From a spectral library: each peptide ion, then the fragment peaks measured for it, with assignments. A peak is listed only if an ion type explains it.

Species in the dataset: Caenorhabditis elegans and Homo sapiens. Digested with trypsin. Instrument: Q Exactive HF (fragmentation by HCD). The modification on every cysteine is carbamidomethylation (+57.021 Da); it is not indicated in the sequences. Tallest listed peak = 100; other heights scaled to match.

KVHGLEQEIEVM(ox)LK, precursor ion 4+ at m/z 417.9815
129.103	100	y1-H2O
130.087	55	y1-NH3
147.113	95	y1
260.198	27	y2
332.694	26	b6²⁺
388.207	50	b7-NH3²⁺
396.722	61	b7²⁺
407.233	32	y3
442.302	20	y4-CH4SO
452.732	27	b8-NH3²⁺
461.244	32	b8²⁺
506.303	28	y4
571.346	40	y5-CH4SO
635.344	55	y5
Confidence: 0.99

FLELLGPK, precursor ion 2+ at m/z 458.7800
70.066	4	imm(P)
84.081	3	imm(K-NH3)
86.097	37	imm(L/I)
102.055	2	imm(E)
120.081	100	imm(F)
127.087	2	int. GP-CO
129.102	5	y1-H2O
130.087	2	y1-NH3
147.113	5	y1
155.082	2	int. GP
215.139	3	int. LE-CO
226.156	4	y2-H2O
233.165	42	a2
243.134	6	int. LE
244.166	15	y2
261.160	7	b2
283.177	2	y3-H2O
301.187	27	y3
356.221	2	int. LEL
390.204	2	b3
414.271	11	y4
527.356	9	y5
638.388	6	y6-H2O
656.398	32	y6
769.483	12	y7
Confidence: 0.99

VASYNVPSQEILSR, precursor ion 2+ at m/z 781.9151
136.076	14	imm(Y)
143.118	6	a2
171.113	12	b2
175.119	8	y1
186.124	4	int. NV-CO
201.124	4	int. LS
214.119	4	int. NV
223.108	7	int. SY-CO
240.135	7	b3-H2O
251.103	6	int. SY
258.145	8	b3
278.114	10	int. YN
365.145	10	int. SYN
442.195	4	int. PSQE
464.216	5	int. SYNV
488.321	4	y4
518.223	6	b5-NH3
535.250	8	b5
634.322	4	b6
832.458	4	y7
912.485	3	y8-NH3
929.507	100	y8
1028.577	10	y9
1142.618	13	y10
1305.682	4	y11
1392.712	5	y12
Confidence: 0.99